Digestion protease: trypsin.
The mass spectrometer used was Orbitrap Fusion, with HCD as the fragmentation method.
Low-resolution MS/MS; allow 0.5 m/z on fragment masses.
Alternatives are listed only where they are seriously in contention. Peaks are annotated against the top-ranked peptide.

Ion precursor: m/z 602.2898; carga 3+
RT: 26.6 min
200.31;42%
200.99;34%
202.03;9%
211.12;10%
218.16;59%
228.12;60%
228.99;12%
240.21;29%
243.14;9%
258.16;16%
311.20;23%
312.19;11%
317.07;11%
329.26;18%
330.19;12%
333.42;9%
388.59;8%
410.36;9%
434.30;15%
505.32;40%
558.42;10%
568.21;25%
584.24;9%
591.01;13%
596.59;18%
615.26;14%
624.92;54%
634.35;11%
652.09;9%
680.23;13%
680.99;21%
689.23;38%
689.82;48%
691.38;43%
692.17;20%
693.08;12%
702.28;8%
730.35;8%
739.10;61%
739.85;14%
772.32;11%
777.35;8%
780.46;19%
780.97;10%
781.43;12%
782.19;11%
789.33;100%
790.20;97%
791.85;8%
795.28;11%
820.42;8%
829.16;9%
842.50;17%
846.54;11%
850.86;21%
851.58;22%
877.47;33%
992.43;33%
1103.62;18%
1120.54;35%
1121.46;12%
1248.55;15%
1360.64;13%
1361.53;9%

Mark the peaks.
y2 +AK	218.16
y4 +TD	434.30
y5 +A	505.32
y6 +E	634.35
y7 +G	691.38
y8 +E	820.42
y9 +G	877.47
y10 +D	992.43
y11 +Q	1120.54
y12 +K	1248.55
y12++	624.92
y13++ +E	689.23
y14++ +V	739.10
y15++ +T	789.33
b2 +NL	228.12
b3 +T	329.26
y13-NH3	1360.64
y15-H2O++	780.46
b2-NH3	211.12
b3-H2O	311.20
a2 or y2-H2O	200.31
p-H2O+++	596.59
y11 M+1	1121.46
y13-NH3 M+1	1361.53

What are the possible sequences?
1) NLTVEKQDGEGEATDAK, 0.99

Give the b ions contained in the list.
b2 and b3.

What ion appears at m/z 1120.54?
That peak, m/z 1120.54, is y11: the last 11 residues (QDGEGEATDAK), charge 1+.